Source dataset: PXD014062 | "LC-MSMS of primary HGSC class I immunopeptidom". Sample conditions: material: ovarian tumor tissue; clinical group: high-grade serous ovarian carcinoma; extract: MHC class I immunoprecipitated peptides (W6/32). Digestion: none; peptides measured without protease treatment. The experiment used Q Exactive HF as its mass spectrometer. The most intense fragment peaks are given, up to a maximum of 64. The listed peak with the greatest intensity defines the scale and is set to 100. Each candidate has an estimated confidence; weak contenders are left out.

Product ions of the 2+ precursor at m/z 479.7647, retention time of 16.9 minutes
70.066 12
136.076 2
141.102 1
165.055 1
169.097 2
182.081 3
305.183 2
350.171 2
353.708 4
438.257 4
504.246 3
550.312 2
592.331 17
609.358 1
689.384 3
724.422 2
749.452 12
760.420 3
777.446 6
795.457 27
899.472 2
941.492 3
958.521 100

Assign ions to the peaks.
70.066	immonium P
136.076	immonium Y
182.081	y1
305.183	b6^2
350.171	y3
353.708	b7^2
438.257	b4-NH3
504.246	y5
592.331	b6-NH3
609.358	b6
689.384	b7-NH3
749.452	a8
760.420	b8-NH3
777.446	b8
958.521	parent

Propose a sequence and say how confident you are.
RRAAPGPAY
Probability: 99%

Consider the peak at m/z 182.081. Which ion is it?
The ion y1 accounts for m/z 182.081: the last residue (Y), charge 1+.

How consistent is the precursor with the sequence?
Expected m/z 479.7645; deviation +0.4 ppm.